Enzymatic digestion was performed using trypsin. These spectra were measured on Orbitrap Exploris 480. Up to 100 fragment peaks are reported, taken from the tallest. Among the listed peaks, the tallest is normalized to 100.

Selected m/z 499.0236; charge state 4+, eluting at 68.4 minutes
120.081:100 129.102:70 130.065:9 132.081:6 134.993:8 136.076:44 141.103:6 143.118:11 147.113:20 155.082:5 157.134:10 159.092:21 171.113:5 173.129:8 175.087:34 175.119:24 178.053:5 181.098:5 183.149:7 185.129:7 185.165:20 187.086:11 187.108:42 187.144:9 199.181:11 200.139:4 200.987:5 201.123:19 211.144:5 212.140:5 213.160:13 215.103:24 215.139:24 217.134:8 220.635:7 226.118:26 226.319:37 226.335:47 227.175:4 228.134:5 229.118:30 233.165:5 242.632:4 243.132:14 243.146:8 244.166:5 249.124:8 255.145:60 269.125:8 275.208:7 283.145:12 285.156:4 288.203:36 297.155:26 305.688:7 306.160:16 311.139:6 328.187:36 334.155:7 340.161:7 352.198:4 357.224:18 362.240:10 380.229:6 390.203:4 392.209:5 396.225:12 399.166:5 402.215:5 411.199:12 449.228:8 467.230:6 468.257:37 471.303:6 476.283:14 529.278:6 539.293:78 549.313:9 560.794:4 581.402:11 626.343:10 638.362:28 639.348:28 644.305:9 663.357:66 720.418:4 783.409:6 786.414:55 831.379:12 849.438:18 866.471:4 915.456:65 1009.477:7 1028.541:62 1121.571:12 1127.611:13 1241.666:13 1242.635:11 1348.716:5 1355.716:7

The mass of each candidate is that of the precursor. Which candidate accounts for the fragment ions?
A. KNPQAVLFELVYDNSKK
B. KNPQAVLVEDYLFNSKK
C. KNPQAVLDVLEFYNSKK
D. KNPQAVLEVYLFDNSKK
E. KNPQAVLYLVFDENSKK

C
The b and y ions that match come to 11 for A, 10 for B, 16 for C, 10 for D and 10 for E.

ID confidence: 0.99
Interpreted peaks:
- 120.081: imm(F)
- 539.293: b5
- 129.102: y1-18
- 915.456: y7
- 1028.541: y8
- 786.414: y6
- 136.076: imm(Y)
- 468.257: b4
- 328.187: VLD internal
- 638.362: b6
- 639.348: y5
- 226.118: b2-17
- 297.155: PQA internal
- 147.113: y1
- 476.283: y4
- 1127.611: y9
- 396.225: PQAV internal
- 411.199: NPQA internal
- 1242.635: y10
- 362.240: y3
- 243.146: b2
- 449.228: y7-18^2
- 275.208: y2
- 1355.716: y11
- 340.161: NPQ internal
- 866.471: b8
- 390.203: LEF internal